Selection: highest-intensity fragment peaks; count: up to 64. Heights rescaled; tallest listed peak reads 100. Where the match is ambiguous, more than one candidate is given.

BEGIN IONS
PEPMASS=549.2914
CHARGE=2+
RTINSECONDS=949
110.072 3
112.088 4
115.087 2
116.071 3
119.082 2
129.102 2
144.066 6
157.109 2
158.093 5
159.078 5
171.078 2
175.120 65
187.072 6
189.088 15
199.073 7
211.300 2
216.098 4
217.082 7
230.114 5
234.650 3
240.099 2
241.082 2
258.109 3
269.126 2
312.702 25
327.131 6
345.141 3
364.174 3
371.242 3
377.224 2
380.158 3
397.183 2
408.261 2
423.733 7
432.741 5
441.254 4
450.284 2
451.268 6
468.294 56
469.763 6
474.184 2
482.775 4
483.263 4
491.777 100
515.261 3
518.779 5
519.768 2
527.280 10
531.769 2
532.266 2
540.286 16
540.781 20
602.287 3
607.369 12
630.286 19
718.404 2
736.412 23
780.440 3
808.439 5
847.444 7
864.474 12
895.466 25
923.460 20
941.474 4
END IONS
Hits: {"DTQERPPVR": "99%"}
Modified residues: none | Monoisotopic mass: 1096.5625 Da | Mass error: +5.2 ppm | Bonds covered: 7 of 8 | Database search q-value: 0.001 | Source protein: Cyclic GMP-AMP synthase (CGAS, Q8N884) | Organism: Homo sapiens | Neutral mass: 1096.568 Da | Specificity: one end was not made by the enzyme | Residues whose order the peaks leave open: P7-V8
Fragment annotation: {"y1": 175.120, "y3": 371.242, "y4": 468.294, "y4^2": 234.650, "y5^2": 312.702, "y6^2": 377.224, "y7^2": 441.254, "y8^2": 491.777, "b2": 217.082, "b3": 345.141, "b4": 474.184, "b5": 630.286, "b6^2": 364.174, "b8": 923.460, "y1-18": 157.109, "y1-17": 158.093, "y4-18": 450.284, "y4-17": 451.268, "y5-17": 607.369, "y6-17": 736.412, "y7-17": 864.474, "y7-17^2": 432.741, "y8-18^2": 482.775, "y8-17^2": 483.263, "b2-18": 199.073, "b3-18": 327.131, "a2": 189.088, "a5": 602.287, "a8": 895.466, "precursor-18^2": 540.286, "precursor-17^2": 540.781, "int TQ": 230.114, "int QE-18": 240.099, "int QE": 258.109, "int TQER": 515.261, "R-17 immonium": 112.088}

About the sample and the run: Taxonomy: Homo sapiens. Digested with trypsin. Instrument: Q Exactive (fragmentation by HCD).